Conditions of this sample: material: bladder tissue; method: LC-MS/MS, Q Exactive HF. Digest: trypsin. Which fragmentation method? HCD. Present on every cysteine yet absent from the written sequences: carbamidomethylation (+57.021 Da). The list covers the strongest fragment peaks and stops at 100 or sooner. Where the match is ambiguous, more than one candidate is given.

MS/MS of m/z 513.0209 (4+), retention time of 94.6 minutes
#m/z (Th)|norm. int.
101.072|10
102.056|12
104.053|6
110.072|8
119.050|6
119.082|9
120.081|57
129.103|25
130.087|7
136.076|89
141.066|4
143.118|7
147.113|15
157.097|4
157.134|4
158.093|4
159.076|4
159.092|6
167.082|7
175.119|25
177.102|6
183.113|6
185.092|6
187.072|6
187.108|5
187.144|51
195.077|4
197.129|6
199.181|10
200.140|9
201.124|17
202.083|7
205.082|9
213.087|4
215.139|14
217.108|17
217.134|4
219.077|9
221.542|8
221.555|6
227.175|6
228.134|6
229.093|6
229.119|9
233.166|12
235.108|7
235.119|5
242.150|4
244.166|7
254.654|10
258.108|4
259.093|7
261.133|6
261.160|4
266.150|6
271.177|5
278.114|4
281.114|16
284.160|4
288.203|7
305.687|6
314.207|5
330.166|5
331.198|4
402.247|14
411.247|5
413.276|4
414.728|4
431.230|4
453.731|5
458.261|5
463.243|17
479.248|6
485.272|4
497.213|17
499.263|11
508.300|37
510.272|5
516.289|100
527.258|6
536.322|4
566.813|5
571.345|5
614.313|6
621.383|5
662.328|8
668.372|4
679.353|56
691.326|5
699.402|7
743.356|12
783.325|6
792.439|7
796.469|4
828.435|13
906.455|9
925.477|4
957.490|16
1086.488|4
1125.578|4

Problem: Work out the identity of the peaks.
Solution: 175.119 y1 +R, 288.203 y2 +I, 402.247 y3 +N, 516.289 y4 +N, 679.353 y5 +Y, 792.439 y6 +L, 215.139 b2 +TI, 458.261 b4 +KD, 571.345 b5 +L, 699.402 b6 +Q, 414.728 b7^2+ +E, 957.490 b8 +E, 479.248 b8^2+, 158.093 y1-NH3, 271.177 y2-NH3, 499.263 y4-NH3, 662.328 y5-NH3, 197.129 b2-H2O, 1125.578 b10-H2O, 187.144 a2, 187.108 internal VS, 200.140 internal NL-CO, 201.124 internal DL-CO, 202.083 internal SN, 228.134 internal NL, 229.093 internal NN, 229.119 internal DL, 242.150 internal LQ, 258.108 internal QE, 259.093 internal EE, 278.114 internal YN, 485.272 internal KDLQ, 101.072 immonium Q, 102.056 immonium E, 136.076 immonium Y

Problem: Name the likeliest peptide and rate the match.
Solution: TIKDLQEEVSNLYNNIR - secure, 99%